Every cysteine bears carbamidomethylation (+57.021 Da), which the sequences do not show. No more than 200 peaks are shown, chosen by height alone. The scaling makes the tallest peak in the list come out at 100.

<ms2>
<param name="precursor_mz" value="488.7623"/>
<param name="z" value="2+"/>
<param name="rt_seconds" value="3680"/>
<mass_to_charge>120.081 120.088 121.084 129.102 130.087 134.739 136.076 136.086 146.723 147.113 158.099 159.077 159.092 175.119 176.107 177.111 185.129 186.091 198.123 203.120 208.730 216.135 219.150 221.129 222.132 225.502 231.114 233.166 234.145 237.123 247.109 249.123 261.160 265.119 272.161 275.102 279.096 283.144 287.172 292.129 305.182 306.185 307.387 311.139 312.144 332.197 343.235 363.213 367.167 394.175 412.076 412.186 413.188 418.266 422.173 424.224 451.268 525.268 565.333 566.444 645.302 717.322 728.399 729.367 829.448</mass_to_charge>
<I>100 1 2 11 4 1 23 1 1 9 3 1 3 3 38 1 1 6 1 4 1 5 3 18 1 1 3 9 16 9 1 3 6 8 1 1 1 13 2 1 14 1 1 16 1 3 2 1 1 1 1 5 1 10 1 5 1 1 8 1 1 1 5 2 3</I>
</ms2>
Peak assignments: 147.113 [y1], 234.145 [y2], 305.182 [y3], 418.266 [y4], 565.333 [y5], 728.399 [y6], 829.448 [y7], 249.123 [b2], 412.186 [b3], 129.102 [y1-H2O], 130.087 [y1-NH3], 216.135 [y2-H2O], 287.172 [y3-H2O], 231.114 [b2-H2O], 394.175 [b3-H2O], 221.129 [a2], 159.077 [AS internal], 185.129 [LA internal], 233.166 [FL-CO internal], 237.123 [TY-CO internal], 247.109 [TY-H2O internal], 261.160 [FL internal], 265.119 [TY internal], 272.161 [LAS internal], 283.144 [YF-CO internal], 311.139 [YF internal], 332.197 [FLA internal], 424.224 [YFL internal], 525.268 [TYFL internal], 120.081 [immonium F], 136.076 [immonium Y], 121.084 [immonium F M+1], 222.132 [a2 M+1], 306.185 [y3 M+1], 312.144 [YF internal M+1], 413.188 [b3 M+1]
First choice: FTYFLASK 99%
Elemental formula: C49H69N9O12 | Monoisotopic mass: 975.5066 Da | Precursor mass error: +3.6 ppm | Share of listed intensity explained: 80% | Protein match: DUF4139 domain-containing protein (TDE_1089, Q73NR3) | Observed mass: 975.510 Da

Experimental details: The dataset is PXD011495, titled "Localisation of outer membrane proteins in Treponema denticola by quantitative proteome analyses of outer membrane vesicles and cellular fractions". The origin of the sample is Treponema denticola ATCC 35405. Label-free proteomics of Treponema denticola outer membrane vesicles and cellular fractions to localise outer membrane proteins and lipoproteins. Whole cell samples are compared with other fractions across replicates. Recorded for this sample: strain: ATCC 35405. Proteolytic enzyme: trypsin. Acquired on Q Exactive with HCD.